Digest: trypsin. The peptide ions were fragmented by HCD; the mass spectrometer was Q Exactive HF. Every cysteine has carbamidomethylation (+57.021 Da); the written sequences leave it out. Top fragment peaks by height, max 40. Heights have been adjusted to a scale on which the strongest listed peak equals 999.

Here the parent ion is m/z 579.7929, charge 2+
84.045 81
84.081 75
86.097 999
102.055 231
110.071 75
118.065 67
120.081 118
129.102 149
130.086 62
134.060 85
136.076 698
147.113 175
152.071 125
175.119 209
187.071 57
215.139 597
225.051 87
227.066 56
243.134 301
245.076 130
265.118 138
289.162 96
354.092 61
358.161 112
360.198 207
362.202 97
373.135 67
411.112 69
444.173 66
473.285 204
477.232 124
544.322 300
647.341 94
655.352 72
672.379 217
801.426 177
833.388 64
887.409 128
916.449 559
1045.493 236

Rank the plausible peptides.
IEDEQALANR
Estimated confidence: confident
Not ruled out: -

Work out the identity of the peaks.
175.119 y1 +R, 289.162 y2 +N, 360.198 y3 +A, 473.285 y4 +L, 544.322 y5 +A, 672.379 y6 +Q, 801.426 y7 +E, 916.449 y8 +D, 1045.493 y9 +E, 243.134 b2 +IE, 358.161 b3 +D, 655.352 y6-NH3, 215.139 a2, 227.066 internal-ED-H2O, 245.076 internal-ED, 373.135 internal-DEQ, 444.173 internal-DEQA, 84.045 immonium E-H2O, 86.097 immonium L/I, 102.055 immonium E

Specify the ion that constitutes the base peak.
m/z 86.097 is assigned as immonium L/I, that is, the immonium ion of leucine or isoleucine.

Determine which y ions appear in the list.
y1, y2, y3, y4, y5, y6, y7, y8 and y9.

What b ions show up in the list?
b2 and b3.